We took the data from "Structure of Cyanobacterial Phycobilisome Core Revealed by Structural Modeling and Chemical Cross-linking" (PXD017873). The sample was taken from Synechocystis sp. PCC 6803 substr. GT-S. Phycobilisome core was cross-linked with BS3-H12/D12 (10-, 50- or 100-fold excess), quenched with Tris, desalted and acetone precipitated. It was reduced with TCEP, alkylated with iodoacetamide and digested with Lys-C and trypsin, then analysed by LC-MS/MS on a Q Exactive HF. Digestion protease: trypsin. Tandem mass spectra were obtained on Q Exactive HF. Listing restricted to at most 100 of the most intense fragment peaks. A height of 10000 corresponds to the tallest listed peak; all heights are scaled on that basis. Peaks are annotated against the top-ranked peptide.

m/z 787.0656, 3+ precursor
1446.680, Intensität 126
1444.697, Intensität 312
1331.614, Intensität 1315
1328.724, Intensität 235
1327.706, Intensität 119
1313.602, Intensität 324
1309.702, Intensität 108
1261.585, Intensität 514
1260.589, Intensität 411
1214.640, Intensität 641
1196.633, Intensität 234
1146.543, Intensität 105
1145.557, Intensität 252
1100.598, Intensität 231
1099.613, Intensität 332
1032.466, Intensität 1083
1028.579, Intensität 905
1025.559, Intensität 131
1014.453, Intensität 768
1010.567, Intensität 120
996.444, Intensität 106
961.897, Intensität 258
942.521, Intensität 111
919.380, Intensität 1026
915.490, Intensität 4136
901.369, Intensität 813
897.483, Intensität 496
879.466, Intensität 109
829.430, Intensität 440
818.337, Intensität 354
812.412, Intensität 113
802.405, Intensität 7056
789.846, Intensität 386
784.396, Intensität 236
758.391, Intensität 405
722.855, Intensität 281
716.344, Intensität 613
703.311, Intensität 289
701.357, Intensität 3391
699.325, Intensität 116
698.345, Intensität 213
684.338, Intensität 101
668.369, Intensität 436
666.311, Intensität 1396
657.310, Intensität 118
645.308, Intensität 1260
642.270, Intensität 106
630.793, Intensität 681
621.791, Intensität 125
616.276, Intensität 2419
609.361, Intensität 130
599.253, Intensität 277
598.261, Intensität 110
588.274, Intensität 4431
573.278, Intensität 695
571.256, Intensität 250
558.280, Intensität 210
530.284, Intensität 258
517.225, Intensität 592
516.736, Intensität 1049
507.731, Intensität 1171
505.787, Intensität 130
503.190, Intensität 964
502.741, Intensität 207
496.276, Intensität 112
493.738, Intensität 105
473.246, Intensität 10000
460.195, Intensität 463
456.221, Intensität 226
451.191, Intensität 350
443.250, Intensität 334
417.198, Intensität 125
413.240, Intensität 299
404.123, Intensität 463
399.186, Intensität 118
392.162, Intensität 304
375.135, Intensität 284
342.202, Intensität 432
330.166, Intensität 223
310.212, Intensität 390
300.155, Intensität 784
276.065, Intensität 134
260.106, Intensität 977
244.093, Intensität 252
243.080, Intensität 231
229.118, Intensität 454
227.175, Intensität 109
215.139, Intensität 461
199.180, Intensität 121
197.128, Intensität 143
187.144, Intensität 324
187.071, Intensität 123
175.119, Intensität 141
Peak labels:
y4 473.246
y7 802.405
y5 588.274
y8 915.490
y6 701.357
b5 616.276
b12 1331.614
b9 1032.466
b8 919.380
b2 260.106
b4 503.190
y9 1028.579
b8-18 901.369
int(LDA) 300.155
b9-18 1014.453
y11 1214.640
b11 M+1 1261.585
y8-18 897.483
int(C(cam)DQ) 404.123
int(TI) 215.139
int(LD) 229.118
int(ILD) 342.202
b11 1260.589
b7 818.337
int(DTIL) 443.250
y10 1099.613
int(TI-28) 187.144
b12-18 1313.602
b13 1444.697
int(ILDA) 413.240
b6 703.311
b3 375.135
b5-17 599.253
b10 1145.557
int(DQ) 244.093
y7-18 784.396
y11-18 1196.633
y4-17 456.221
int(DTI) 330.166
int(TI-18) 197.128
y1 175.119
int(C(cam)D) 276.065
y9-18^2 505.787
int(ISDT) 417.198
int(DA) 187.071
int(IL-28) 199.180
y9-18 1010.567
b5-18 598.261
int(IL) 227.175
y12-18 1309.702
y6-17 684.338
Candidate: VC(cam)DQISDTILDALLTLDPNSR
Est. probability: 99%
Runners-up: n/a
Modified residues: carbamidomethylation on C2; Molecular formula: C99H167N27O37S; Monoisotopic mass: 2358.1737 Da; Mass error: +0.5 ppm; Cleavages seen: 17 of 20; From protein: S-adenosylmethionine synthase (metK, P72871); Position in protein: 26-46; Neutral mass: 2358.175 Da